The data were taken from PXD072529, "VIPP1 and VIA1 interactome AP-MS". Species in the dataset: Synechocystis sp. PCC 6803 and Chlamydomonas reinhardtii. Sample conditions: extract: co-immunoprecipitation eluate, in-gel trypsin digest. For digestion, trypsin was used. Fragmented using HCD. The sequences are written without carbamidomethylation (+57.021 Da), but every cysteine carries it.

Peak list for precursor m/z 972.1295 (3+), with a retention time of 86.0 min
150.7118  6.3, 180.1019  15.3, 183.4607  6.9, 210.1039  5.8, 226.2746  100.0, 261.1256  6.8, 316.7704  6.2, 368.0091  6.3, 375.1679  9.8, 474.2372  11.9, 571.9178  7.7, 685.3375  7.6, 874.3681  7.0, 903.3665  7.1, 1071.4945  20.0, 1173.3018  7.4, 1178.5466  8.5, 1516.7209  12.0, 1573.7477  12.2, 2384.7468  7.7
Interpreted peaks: {"1516.7209": "y12", "1573.7477": "y13", "1071.4945": "y18++", "261.1256": "b2", "375.1679": "b3", "474.2372": "b4", "685.3375": "y5-NH3"}
Top candidate: IM[Oxidation]NVIGEPVDEQGPIECSEVW[Trp->Kynurenin]SIHR, doubtful